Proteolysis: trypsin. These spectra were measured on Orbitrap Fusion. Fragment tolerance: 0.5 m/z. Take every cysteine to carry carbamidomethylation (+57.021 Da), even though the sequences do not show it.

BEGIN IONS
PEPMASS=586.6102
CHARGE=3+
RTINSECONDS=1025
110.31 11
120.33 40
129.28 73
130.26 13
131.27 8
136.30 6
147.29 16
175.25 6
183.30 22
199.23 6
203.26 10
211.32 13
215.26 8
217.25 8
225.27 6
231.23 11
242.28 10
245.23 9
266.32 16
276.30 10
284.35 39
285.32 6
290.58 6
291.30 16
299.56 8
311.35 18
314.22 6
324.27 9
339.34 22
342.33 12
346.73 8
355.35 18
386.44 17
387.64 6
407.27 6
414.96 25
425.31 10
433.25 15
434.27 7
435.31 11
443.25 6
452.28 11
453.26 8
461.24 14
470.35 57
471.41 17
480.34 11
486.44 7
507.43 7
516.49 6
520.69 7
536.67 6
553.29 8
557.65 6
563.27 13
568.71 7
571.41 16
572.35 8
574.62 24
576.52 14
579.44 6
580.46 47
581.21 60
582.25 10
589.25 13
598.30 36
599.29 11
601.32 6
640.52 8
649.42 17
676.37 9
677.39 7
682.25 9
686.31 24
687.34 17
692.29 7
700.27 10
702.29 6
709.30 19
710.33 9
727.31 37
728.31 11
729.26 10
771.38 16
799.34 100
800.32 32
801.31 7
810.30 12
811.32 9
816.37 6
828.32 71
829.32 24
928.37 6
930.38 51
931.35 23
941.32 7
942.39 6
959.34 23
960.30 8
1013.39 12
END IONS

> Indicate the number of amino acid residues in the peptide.
Residue count: 15.

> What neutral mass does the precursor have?
Neutral mass: 1756.809 Da; formula: (m/z − 1.00728) × 3.

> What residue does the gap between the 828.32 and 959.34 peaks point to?
Observed 131.02, residue mass 131.04, matched to methionine (M).

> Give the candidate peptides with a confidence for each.
(pyro)-QSDFKPIMTEQGEHK
Confidence in the match: 0.99

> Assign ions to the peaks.
284.35 y2
314.22 b3
414.96 y7++
461.24 b4
470.35 y4
471.41 y4 isotope
480.34 y8++
536.67 y9++
589.25 b5
598.30 y5
599.29 y5 isotope
649.42 y11++
686.31 b6
709.30 y6-H2O
727.31 y6
728.31 y6 isotope
799.34 b7
800.32 b7 isotope
828.32 y7
829.32 y7 isotope
930.38 b8
931.35 b8 isotope
959.34 y8
960.30 y8 isotope

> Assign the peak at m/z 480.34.
Ion y8++ is the peak at m/z 480.34: the last 8 residues (MTEQGEHK), charge 2+.

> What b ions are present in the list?
b3, b4, b5, b6, b7 and b8.